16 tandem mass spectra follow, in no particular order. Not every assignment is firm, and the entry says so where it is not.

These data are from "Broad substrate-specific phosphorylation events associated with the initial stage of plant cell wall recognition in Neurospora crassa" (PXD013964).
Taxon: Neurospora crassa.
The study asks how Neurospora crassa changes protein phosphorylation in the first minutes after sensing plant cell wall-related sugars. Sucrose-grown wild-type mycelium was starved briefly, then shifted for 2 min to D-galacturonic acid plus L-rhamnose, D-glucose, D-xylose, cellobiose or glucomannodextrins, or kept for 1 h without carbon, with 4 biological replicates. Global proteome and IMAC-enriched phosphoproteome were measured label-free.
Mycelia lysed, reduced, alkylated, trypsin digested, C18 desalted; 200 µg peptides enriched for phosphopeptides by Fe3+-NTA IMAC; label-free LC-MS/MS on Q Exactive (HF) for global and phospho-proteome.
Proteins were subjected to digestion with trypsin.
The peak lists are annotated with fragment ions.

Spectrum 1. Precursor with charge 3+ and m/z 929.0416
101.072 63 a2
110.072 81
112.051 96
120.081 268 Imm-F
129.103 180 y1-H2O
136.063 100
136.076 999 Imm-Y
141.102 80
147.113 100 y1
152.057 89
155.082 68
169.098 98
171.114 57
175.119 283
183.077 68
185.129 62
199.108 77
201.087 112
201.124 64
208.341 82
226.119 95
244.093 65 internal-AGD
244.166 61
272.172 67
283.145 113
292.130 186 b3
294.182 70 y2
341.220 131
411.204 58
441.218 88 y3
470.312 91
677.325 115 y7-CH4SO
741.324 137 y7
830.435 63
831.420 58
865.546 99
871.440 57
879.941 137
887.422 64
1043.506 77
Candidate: AGYFGS(ph)NDVDARSEAGT(ph)AIGAGDM(ox)FK isolated at M+2
Estimated probability: 0.25
Runners-up: AGYFGSNDVDARS(ph)EAGT(ph)AIGAGDM(ox)FK isolated at M+2 (0.20); AGYFGS(ph)NDVDARS(ph)EAGTAIGAGDM(ox)FK isolated at M+2 (0.15)
These differ only in where the modification sits.
Observed mass: 2784.103 Da (M+2 peak)

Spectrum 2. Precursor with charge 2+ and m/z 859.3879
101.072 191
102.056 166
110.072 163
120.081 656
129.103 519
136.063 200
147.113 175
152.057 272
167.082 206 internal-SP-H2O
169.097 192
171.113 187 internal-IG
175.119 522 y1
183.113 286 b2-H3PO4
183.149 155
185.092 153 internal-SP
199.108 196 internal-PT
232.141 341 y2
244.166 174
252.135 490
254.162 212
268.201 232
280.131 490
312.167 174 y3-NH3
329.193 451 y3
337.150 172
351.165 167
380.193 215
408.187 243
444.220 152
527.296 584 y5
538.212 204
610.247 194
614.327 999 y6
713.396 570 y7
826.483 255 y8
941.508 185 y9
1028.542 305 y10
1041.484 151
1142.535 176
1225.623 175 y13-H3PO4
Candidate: LS(ph)IGS(ph)ASDIVSPTPGR isolated at M+1
Estimated probability: 0.95
Runners-up: -
Cleavages seen: 9 of 15
From protein: Cytoplasmic dynein 1 intermediate chain 2 (ro-6, Q7S2K7)
Observed mass: 1716.761 Da (M+1 peak)

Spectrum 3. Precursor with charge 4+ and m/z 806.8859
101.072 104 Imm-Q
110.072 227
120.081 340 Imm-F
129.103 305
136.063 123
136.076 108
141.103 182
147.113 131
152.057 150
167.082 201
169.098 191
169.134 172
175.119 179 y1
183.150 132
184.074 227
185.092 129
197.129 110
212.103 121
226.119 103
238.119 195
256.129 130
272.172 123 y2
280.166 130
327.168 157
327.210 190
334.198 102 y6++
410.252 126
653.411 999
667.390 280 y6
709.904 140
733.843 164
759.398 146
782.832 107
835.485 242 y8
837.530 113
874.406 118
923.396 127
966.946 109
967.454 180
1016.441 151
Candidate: KSS(ph)RVTDFPTEDDRPSLPVT(ph)PAPIQGPR isolated at M+1
Estimated probability: 0.10
Runners-up: KS(ph)SRVTDFPTEDDRPSLPVT(ph)PAPIQGPR isolated at M+1 (0.10); KSSRVTDFPTEDDRPS(ph)LPVT(ph)PAPIQGPR isolated at M+1 (0.05); KSS(ph)RVTDFPTEDDRPS(ph)LPVTPAPIQGPR isolated at M+1 (0.05)
These differ only in where the modification sits.
Observed mass: 3223.514 Da (M+1 peak)

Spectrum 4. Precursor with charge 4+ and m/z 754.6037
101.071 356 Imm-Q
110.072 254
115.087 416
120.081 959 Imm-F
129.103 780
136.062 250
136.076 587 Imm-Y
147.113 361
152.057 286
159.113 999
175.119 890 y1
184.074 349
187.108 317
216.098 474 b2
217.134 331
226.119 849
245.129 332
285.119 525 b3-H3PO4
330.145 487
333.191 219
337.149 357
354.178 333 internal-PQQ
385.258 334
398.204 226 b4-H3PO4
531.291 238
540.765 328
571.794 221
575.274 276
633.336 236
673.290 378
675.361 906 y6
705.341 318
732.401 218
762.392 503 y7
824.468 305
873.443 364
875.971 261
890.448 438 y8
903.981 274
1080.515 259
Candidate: SQS(ph)LASVPRPQMYQGSTPQQSPANAFR isolated at M+2
Estimated probability: 0.30
Runners-up: SQSLAS(ph)VPRPQMYQGSTPQQSPANAFR isolated at M+2 (0.15); SQSLASVPRPQMY(ph)QGSTPQQSPANAFR isolated at M+2 (0.15); SQSLASVPRPQMYQGST(ph)PQQSPANAFR isolated at M+2 (0.10)
These differ only in where the modification sits.
Observed mass: 3014.386 Da (M+2 peak)

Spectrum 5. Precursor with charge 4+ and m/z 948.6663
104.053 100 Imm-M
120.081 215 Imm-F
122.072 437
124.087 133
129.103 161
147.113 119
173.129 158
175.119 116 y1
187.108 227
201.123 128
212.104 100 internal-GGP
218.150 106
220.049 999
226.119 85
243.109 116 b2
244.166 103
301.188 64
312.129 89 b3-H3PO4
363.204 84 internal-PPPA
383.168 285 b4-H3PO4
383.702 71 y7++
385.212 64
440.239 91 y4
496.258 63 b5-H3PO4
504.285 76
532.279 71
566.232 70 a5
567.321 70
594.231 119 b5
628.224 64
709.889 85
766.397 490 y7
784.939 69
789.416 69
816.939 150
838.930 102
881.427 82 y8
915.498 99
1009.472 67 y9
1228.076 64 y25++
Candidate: NQS(ph)AIPN(deam)MGMGGPPPAPSAGASGSTFGNFQDPTQGHAR isolated at M+1
Estimated probability: 0.50
Runners-up: NQS(ph)AIPNMGMGGPPPAPSAGASGSTFGNFQDPTQGHAR isolated at M+2 (0.30); NQS(ph)AIPNMGMGGPPPAPSAGASGSTFGN(deam)FQDPTQGHAR isolated at M+1 (0.05)
The 1 Da shift has two readings: isotope or deamidation.
From protein: Cell wall biogenesis protein phosphatase Ssd1 (gul-1, Q1K842)
Observed mass: 3790.636 Da (M+1 peak)

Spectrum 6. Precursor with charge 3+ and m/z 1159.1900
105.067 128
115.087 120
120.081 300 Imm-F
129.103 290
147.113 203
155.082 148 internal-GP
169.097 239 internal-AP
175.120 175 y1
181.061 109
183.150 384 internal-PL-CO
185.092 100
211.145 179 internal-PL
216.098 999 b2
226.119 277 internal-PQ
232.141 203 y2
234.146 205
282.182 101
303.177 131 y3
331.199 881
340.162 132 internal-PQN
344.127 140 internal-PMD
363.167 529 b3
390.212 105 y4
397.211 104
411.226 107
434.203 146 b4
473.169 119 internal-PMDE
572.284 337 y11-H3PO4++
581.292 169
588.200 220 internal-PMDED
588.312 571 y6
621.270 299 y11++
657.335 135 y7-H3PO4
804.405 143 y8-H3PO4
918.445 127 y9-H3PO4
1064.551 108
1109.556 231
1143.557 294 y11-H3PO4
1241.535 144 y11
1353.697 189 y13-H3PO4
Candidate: SQFAPMDEDFVDTTATGPLPLPQNFS(ph)PTSAGR isolated at M+1
Estimated probability: 0.90
Runners-up: -
Cleavages seen: 9 of 31
From protein: Uncharacterized protein (NCU02318, Q7S417)
Observed mass: 3474.548 Da (M+1 peak)

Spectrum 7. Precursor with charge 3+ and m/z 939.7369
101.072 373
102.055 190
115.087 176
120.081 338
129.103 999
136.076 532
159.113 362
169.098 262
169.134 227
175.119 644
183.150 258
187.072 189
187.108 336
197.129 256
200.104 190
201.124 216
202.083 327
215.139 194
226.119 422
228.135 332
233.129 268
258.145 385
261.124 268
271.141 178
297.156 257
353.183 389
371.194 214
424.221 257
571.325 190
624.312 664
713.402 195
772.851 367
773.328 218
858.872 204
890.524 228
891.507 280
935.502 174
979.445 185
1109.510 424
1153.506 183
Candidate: unknown
Observed mass: 2816.189 Da

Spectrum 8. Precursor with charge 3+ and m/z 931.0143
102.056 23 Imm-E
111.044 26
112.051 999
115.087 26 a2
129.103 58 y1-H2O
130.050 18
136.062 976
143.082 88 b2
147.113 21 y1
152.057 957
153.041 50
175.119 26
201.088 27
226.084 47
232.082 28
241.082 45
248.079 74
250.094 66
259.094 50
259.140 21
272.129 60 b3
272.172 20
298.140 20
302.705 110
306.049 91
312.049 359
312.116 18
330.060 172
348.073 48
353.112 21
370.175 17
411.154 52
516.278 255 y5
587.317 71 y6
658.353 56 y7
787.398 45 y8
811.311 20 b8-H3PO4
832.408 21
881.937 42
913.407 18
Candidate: AAEEPDS(ph)EPEAAES(ph)GDEEEAAPSGQK isolated at M+1
Estimated probability: 0.90
Runners-up: -
Cleavages seen: 7 of 25
From protein: U3 small nucleolar ribonucleoprotein Lcp5 (NCU07331, Q7SA32)
Observed mass: 2790.021 Da (M+1 peak)

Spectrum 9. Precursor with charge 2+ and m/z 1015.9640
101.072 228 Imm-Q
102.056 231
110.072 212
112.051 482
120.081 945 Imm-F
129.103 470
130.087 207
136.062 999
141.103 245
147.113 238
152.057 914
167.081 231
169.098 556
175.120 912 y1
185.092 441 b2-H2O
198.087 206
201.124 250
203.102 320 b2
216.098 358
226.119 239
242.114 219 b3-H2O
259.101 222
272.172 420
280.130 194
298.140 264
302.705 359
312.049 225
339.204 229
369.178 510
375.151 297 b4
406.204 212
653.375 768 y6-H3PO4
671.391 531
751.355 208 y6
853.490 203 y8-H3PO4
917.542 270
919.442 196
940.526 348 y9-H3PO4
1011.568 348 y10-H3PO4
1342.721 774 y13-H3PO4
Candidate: TTGDSQPSFASSLPAS(ph)QLR isolated at M+1
Estimated probability: 0.70
Runners-up: TTGDSQPSFASS(ph)LPASQLR isolated at M+1 (0.15)
These differ only in where the modification sits.
From protein: DNA replication licensing factor MCM3 (NCU08009, Q7SAN2)
Observed mass: 2029.913 Da (M+1 peak)

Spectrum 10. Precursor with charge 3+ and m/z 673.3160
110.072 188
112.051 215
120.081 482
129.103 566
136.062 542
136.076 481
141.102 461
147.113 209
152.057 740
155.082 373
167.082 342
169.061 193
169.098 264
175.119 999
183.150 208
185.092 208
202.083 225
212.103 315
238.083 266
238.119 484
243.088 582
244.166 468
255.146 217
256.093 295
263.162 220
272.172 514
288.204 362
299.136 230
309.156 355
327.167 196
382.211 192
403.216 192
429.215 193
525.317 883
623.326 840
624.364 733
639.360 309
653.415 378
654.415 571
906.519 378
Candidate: unidentified
Observed mass: 2016.926 Da

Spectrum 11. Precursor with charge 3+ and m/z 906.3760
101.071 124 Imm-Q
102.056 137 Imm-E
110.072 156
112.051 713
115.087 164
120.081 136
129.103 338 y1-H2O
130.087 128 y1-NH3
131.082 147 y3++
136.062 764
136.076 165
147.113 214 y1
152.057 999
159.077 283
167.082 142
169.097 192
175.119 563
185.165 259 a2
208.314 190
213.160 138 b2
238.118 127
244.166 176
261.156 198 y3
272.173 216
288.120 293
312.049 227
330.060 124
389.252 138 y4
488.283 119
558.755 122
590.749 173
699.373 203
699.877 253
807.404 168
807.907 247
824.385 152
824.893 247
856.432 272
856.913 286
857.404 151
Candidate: VLTEQEGDGDGDGDGDSDDGS(ph)IIKGGK isolated at M+1
Estimated probability: 0.25
Runners-up: VLTEQEGDGDGDGDGDS(ph)DDGSIIKGGK isolated at M+1 (0.25); VLT(ph)EQEGDGDGDGDGDSDDGSIIKGGK isolated at M+1 (0.10)
These differ only in where the modification sits.
Observed mass: 2716.106 Da (M+1 peak)

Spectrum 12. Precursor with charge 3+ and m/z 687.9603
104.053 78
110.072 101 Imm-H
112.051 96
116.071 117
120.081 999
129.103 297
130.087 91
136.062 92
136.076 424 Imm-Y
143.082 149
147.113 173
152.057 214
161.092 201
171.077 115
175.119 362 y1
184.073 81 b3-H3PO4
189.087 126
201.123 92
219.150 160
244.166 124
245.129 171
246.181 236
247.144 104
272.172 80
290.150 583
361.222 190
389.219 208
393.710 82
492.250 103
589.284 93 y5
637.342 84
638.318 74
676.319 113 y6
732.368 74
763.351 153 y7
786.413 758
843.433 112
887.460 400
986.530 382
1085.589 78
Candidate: GGS(ph)SASHLAATGGYSSGYGHR isolated at M+2
Estimated probability: 0.25
Runners-up: GGSSAS(ph)HLAATGGYSSGYGHR isolated at M+2 (0.20); GGSSASHLAAT(ph)GGYSSGYGHR isolated at M+2 (0.20); GGSS(ph)ASHLAATGGYSSGYGHR isolated at M+2 (0.15)
These differ only in where the modification sits.
From protein: RING-type domain-containing protein (NCU02112, Q7SDM2)
Observed mass: 2060.859 Da (M+2 peak)

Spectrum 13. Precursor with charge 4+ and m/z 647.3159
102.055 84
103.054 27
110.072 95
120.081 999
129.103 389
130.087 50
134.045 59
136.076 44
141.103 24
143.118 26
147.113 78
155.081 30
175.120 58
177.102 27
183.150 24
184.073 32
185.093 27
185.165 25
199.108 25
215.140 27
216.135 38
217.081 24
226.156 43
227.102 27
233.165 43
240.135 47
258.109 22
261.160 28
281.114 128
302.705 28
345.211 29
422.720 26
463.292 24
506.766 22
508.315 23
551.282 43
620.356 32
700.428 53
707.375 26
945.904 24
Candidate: no peptide assigned
Observed mass: 2585.234 Da

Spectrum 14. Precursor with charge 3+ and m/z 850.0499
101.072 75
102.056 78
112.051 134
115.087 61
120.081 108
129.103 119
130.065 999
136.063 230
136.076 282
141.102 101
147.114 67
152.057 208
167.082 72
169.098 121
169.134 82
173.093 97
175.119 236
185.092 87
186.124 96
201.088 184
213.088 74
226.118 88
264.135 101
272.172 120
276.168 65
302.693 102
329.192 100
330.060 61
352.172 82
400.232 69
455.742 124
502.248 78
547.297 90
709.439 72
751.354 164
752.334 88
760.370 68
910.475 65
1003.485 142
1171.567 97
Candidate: none found
Observed mass: 2547.128 Da

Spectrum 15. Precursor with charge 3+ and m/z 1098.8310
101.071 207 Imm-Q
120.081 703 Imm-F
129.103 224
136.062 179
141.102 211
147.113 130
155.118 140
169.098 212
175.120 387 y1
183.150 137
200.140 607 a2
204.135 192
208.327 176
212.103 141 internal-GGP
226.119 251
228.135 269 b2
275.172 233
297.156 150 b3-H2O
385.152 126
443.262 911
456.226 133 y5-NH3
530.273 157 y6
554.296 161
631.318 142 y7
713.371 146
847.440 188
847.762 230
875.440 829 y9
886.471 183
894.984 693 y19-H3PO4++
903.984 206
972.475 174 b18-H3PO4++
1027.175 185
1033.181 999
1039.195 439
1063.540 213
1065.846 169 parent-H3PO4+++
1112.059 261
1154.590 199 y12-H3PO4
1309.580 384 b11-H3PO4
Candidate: NISQDYAYRES(ph)PGPLGGRPLS(ph)PFTGGPGSR isolated at M+1
Estimated probability: 0.45
Runners-up: NIS(ph)QDYAYRESPGPLGGRPLS(ph)PFTGGPGSR isolated at M+1 (0.15)
These differ only in where the modification sits.
Observed mass: 3293.471 Da (M+1 peak)

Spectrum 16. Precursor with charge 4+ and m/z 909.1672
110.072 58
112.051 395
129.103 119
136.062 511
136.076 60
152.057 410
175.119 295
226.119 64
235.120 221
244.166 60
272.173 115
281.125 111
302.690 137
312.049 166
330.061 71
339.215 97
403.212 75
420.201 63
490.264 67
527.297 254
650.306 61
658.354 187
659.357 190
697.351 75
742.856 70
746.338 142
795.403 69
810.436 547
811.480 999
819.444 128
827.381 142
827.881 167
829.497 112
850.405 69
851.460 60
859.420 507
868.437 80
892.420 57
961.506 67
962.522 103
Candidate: unidentified
Observed mass: 3632.640 Da